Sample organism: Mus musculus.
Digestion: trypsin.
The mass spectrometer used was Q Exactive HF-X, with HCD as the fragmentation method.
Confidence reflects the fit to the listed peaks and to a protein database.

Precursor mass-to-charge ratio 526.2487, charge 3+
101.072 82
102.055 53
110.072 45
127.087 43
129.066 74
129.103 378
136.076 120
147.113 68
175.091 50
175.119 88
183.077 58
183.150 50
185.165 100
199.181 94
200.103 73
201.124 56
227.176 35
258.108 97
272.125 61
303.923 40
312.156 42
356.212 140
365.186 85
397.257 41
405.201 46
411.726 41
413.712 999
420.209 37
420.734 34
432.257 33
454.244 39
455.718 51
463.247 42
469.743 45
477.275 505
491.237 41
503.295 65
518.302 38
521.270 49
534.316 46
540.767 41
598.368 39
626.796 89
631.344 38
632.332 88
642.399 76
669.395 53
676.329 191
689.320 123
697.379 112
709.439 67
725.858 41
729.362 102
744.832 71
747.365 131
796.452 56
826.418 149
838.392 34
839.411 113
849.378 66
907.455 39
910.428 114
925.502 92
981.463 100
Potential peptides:
* AQNEDMEKDLQQK (90%)
Monoisotopic mass: 1575.7199 Da
Error: +2.8 ppm
Protein match: Laminin subunit alpha-2 (Lama2, Q60675)
Protein positions: 1759-1771
Measured neutral mass: 1575.724 Da
Fragment matches: 101.07 immonium Q, 102.06 immonium E, 129.10 y1-H2O+, 147.11 y1+, 183.08 b2-NH3+, 200.10 b2+, 631.34 y5+, 689.32 y11++, 744.83 y12-NH3++
Likely also present: KVVGDVAYDEAKER (3+, m/z 526.94): 175.12 y1+, 432.26 y3+, 503.30 y4+, 632.33 y5+, 669.40 b7+, 747.37 y6+, 910.43 y7+, 981.46 y8+